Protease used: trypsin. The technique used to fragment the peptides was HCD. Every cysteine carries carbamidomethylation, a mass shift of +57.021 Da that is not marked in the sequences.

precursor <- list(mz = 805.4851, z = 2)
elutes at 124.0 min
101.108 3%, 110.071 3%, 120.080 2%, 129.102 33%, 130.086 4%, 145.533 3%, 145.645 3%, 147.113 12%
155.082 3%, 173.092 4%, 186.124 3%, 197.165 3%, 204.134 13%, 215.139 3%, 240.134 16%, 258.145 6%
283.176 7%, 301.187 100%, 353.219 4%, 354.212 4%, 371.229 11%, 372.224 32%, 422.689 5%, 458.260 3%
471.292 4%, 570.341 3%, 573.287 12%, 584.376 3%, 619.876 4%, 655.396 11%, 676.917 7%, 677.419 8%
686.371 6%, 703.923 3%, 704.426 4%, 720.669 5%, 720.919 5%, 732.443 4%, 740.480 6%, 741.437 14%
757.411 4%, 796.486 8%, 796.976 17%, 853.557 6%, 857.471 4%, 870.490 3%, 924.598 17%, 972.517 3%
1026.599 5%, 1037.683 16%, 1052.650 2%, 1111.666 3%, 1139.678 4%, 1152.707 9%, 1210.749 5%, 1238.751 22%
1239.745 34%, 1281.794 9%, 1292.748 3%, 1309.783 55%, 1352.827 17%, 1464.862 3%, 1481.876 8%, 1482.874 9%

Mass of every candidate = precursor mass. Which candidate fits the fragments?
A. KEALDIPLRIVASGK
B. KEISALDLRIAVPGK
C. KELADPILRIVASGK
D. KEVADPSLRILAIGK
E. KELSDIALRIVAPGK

KELSDIALRIVAPGK, candidate E.

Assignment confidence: 0.99
Assignments: 101.108 = a1 | 129.102 = y1-H2O | 130.086 = y1-NH3 | 147.113 = y1 | 155.082 = internal PG | 186.124 = y2-H2O | 204.134 = y2 | 240.134 = b2-H2O | 258.145 = b2 | 283.176 = y3-H2O | 301.187 = y3 | 353.219 = b3-H2O | 354.212 = y4-H2O | 371.229 = b3 | 372.224 = y4 | 458.260 = b4 | 471.292 = y5 | 570.341 = b10 2+ | 573.287 = b5 | 584.376 = y6 | 619.876 = b11 2+ | 655.396 = b12 2+ | 676.917 = y13 2+ | 677.419 = y13 2+ iso1 | 686.371 = b6 | 703.923 = b13 2+ | 704.426 = b13 2+ iso1 | 740.480 = y7 | 741.437 = y14 2+ | 757.411 = b7 | 796.486 = precursor-H2O 2+ | 796.976 = precursor-NH3 2+ | 853.557 = y8 | 870.490 = b8 | 924.598 = y9 | 1026.599 = b9 | 1037.683 = y10 | 1139.678 = b10 | 1152.707 = y11 | 1210.749 = a11 | 1238.751 = b11 | 1239.745 = y12 | 1281.794 = a12 | 1292.748 = b12-NH3 | 1309.783 = b12 | 1352.827 = y13 | 1481.876 = y14 | 1482.874 = y14 iso1